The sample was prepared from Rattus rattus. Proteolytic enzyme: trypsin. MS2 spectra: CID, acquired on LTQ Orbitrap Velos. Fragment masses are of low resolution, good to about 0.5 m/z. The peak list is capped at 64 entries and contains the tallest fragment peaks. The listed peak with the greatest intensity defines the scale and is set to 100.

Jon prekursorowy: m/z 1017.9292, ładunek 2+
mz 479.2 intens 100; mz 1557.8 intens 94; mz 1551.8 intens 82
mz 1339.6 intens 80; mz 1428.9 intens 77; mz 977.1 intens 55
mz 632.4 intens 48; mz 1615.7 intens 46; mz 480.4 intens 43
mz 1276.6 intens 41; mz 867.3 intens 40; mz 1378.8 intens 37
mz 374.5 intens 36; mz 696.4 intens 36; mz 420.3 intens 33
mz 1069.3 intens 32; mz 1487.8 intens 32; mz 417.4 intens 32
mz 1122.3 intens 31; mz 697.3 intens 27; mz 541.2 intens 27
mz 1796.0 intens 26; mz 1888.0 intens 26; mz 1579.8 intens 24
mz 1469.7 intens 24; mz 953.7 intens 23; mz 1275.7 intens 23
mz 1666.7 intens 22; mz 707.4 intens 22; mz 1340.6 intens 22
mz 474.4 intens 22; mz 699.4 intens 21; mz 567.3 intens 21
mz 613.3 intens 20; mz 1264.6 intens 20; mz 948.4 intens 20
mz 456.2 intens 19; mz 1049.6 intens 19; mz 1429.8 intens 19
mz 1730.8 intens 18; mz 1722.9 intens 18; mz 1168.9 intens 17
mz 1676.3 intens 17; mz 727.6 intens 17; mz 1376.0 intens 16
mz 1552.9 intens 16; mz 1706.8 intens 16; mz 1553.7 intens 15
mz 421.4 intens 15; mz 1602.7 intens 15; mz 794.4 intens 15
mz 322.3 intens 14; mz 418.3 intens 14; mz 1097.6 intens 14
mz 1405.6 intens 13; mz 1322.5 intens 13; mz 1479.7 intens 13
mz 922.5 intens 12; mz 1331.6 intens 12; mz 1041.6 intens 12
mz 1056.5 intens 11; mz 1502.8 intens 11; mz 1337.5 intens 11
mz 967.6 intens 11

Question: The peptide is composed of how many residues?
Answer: It has 14 residues.

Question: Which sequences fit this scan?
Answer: {"(+304.21)-DM(+15.99)EPEM(+15.99)VC(+57.02)IDSC(+57.02)GR": "99%"}

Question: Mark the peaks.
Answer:
420.3,b1
479.2,y4
567.3,b2
696.4,b3
707.4,y6
867.3,y7
922.5,b5
948.4,y8-H2O
1041.6,a6
1069.3,b6
1322.5,y11-NH3
1339.6,y11
1340.6,y11 M+1
1615.7,y13

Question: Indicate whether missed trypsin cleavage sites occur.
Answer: None present.